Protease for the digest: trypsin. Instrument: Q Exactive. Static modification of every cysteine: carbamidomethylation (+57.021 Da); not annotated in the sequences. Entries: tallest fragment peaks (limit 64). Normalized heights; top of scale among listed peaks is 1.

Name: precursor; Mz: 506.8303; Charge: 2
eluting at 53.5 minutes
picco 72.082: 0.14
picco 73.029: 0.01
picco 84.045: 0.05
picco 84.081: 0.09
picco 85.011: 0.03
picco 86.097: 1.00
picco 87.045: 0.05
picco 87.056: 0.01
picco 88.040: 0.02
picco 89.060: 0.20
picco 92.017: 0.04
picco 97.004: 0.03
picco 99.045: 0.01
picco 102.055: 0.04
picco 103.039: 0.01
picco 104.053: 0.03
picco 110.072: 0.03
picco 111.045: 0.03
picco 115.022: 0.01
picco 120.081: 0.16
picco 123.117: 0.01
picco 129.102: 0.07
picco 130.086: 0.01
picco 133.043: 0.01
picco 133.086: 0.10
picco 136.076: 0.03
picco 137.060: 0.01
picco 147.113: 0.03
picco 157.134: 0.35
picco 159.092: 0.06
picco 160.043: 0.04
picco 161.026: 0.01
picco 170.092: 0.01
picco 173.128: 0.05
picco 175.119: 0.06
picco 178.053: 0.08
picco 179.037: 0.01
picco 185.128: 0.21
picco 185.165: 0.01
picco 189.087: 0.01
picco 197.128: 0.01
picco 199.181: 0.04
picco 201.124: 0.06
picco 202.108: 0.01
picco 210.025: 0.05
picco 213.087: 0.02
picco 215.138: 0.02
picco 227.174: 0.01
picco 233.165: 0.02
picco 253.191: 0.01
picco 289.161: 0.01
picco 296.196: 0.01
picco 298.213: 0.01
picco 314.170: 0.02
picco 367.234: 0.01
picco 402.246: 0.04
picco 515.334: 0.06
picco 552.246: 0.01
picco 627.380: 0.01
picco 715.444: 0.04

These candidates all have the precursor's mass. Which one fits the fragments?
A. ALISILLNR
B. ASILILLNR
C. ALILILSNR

Final answer: A, ALISILLNR.

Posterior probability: 99%
Explained peaks: 175.119 [y1] | 289.161 [y2] | 402.246 [y3] | 515.334 [y4] | 715.444 [y6] | 185.128 [b2] | 298.213 [b3] | 367.234 [b4-H2O] | 157.134 [a2] | 173.128 [internal IS-CO] | 199.181 [internal LI-CO] | 201.124 [internal IS] | 227.174 [internal LI] | 86.097 [Imm-L/I] | 87.056 [Imm-N]